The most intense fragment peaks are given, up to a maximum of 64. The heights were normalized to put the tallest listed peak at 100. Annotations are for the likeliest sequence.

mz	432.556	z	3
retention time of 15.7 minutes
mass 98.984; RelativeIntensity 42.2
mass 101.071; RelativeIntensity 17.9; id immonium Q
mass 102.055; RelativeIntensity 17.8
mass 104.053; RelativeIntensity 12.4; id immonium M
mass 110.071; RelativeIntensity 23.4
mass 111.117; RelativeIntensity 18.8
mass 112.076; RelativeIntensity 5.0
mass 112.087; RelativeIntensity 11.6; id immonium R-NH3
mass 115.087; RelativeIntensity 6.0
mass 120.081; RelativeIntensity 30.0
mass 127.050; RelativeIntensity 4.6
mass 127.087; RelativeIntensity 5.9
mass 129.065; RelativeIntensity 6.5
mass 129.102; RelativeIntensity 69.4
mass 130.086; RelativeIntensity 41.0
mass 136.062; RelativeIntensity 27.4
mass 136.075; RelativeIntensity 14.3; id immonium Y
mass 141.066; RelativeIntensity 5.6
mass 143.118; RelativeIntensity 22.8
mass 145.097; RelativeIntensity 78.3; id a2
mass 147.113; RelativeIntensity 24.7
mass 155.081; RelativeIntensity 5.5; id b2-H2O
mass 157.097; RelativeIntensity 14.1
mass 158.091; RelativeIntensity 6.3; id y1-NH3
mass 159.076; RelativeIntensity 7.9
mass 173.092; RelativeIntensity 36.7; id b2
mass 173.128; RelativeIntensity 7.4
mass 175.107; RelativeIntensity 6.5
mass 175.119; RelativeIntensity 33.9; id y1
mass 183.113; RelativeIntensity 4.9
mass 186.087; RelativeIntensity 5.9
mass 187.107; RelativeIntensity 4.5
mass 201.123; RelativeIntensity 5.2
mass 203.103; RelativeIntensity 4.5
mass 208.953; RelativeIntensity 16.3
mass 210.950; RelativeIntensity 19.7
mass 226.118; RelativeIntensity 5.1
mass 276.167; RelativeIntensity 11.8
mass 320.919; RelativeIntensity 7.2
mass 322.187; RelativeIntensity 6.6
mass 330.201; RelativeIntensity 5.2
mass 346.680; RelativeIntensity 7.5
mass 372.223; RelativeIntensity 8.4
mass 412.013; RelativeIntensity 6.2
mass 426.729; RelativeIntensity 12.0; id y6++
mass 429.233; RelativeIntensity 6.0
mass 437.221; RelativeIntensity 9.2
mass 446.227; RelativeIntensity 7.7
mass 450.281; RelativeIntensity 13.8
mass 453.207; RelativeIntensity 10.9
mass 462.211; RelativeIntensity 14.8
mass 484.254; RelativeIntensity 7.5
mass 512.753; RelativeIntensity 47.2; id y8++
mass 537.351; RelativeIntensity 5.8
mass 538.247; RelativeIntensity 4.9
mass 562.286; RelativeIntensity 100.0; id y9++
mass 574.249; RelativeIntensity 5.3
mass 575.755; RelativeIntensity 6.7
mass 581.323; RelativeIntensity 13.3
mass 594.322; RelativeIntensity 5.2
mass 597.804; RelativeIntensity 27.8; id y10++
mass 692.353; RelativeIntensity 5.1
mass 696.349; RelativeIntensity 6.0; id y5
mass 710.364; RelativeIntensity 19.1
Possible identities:
1. TAVGDRYVMQR	very high, 99%
Molecular formula: C54H90N18O17S; Matched intensity: 39%; Cleavages seen: 6 of 10; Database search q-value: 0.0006; Protein match: Phosphoglucosamine mutase (glmM, B8GXK7); Location: 309-319

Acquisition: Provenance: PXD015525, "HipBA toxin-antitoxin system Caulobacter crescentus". The sample originates from Caulobacter vibrioides NA1000. Recorded for this sample: strain: NA1000; material: cells; genotype: wild type; time: exponential phase; medium: PYE; extract: SCX fraction, IMAC phosphopeptide enrichment. Proteins were digested with trypsin. Acquisition: HCD on Q Exactive.